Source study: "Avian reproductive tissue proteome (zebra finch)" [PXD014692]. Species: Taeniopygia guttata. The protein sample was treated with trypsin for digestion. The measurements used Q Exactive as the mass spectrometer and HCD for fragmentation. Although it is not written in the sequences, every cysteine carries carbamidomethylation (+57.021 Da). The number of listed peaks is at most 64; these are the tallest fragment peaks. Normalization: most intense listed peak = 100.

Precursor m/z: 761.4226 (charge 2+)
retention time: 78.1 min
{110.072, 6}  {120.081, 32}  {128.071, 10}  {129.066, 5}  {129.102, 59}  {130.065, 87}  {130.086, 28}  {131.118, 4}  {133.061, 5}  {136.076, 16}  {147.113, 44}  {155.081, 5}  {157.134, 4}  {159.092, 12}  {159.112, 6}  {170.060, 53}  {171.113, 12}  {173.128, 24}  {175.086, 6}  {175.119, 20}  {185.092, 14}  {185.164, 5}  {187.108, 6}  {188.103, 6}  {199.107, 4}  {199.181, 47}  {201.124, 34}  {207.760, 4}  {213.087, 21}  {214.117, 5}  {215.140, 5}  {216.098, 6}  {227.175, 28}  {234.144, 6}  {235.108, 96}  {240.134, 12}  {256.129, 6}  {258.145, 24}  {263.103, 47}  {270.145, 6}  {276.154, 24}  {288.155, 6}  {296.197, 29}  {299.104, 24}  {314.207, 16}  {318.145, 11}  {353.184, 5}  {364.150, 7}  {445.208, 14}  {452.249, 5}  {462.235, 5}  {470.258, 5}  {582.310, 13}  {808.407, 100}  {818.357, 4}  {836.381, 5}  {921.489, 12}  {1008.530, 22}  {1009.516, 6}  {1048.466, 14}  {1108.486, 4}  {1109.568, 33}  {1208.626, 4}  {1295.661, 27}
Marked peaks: y1 +R 175.119 | y5 582.310 | y7 +PE 808.407 | y8 +L 921.489 | y9 +S 1008.530 | y10 +T 1109.568 | y11 +V 1208.626 | y12 +S 1295.661 | b2 +II 227.175 | b3 +S 314.207 | b3-H2O 296.197 | a2 199.181 | SVT-H2O internal 270.145 | SVT internal 288.155 | imm(H) 110.072
Match: IISVTSLPEGHNVR - secure, 99%
Modified residues: none; Chemical formula: C66H112N20O21; Calculated mass: 1520.8311 Da; Bond coverage: 8 of 13; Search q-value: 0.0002; Protein match: Adipose-secreted signaling protein (adissp, B5FX50); Residues: 96-109; Observed mass: 1520.831 Da